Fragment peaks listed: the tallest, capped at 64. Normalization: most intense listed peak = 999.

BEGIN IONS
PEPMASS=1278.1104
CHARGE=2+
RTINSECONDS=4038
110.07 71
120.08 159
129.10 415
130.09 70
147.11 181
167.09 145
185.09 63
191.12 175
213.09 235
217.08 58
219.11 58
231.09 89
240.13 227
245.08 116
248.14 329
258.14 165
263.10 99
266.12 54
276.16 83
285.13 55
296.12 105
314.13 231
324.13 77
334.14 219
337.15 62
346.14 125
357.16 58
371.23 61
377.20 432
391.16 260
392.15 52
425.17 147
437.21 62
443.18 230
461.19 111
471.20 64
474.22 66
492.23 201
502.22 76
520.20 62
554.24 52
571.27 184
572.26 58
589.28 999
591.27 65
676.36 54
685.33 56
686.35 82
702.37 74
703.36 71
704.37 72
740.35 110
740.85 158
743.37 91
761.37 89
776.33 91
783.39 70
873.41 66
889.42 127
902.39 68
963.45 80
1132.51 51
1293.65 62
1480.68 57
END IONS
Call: AFDEKLFTFH[Carbamidomethyl]ADIC[Carbamidomethyl]TLPDTEK
Conf.: outside chance, 25%
Competing matches: AFD[Carbamidomethyl]EKLFTFHADIC[Carbamidomethyl]TLPDTEK, outside chance, 20%; AFDE[Carbamidomethyl]KLFTFHADIC[Carbamidomethyl]TLPDTEK, outside chance, 15%; [Carbamidomethyl]-AFDEKLFTFHADIC[Carbamidomethyl]TLPDTEK, outside chance, 10%
The site of the modification is ambiguous.
Matched peaks for the first candidate: y1+ (147.11), y2+ (276.16), y3+ (377.20), y4+ (492.23), y5+ (589.28), y6+ (702.37), y8+ (963.45), b2+ (219.11), b3+ (334.14), b5+ (591.27), b6+ (704.37), b10+ (1293.65), b12++ (740.35), y1-H2O+ (129.10), y1-NH3+ (130.09), y2-H2O+ (258.14), y4-H2O+ (474.22), y5-H2O+ (571.27), y5-NH3+ (572.26), b6-H2O+ (686.35), a2+ (191.12), int. PD-CO (185.09), int. PD (213.09), int. DT (217.08), int. DE (245.08), int. FD (263.10), int. H[Carbamidomethyl]A (266.12), int. PDT-H2O (296.12), int. PDT (314.13), int. EKL (371.23), int. FDE (392.15), int. PDTE (443.18), immonium H (110.07), immonium F (120.08), b12++ isotope (740.85)

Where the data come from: The sample was taken from Mus musculus. Conditions of this sample: material: keratinocytes; genotype: Cre-inducible TurboID-MAP3K1 transgenic. The proteins underwent trypsin digestion. Precursors were fragmented using HCD; instrument: Orbitrap Eclipse.